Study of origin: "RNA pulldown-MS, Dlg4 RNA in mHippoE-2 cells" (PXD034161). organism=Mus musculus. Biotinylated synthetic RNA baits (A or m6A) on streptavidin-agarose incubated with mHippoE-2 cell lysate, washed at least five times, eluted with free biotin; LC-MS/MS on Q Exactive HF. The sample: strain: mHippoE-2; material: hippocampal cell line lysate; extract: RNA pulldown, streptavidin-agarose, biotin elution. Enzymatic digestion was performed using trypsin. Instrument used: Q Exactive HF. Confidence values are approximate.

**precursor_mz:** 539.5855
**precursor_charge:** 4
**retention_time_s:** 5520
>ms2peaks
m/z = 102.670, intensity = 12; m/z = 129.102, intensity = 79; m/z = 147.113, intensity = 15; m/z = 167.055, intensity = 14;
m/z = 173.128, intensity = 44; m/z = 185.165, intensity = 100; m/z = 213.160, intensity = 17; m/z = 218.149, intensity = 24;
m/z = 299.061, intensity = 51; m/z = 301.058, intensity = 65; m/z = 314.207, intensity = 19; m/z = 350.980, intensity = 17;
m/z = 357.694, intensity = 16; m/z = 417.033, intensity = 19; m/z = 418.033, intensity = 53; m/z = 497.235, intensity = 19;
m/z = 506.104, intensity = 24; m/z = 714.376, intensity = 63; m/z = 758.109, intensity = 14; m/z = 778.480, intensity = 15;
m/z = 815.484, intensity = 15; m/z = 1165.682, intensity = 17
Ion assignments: {"y1": 147.11, "y2": 218.15, "y7": 714.38, "y7^2+": 357.69, "y11": 1165.68, "y15^2+": 815.48, "b2": 213.16, "y1-H2O": 129.10, "a2": 185.17, "int(ISL)": 314.21, "int(PGNLD)": 497.24}
Interpretation: VISLLLTHLPLLKPGNLDAK
Probability correct: 0.90
Alternatives: nothing close
Chemical formula: C101H175N25O26 | Precursor mass error: -0.5 ppm | Share of listed intensity explained: 54% | Cleavages seen: 6 of 19 | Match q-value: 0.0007 | Protein: Protein Smaug homolog 1 (Samd4a, Q8CBY1) | Position in protein: 79-98 | Observed mass: 2154.313 Da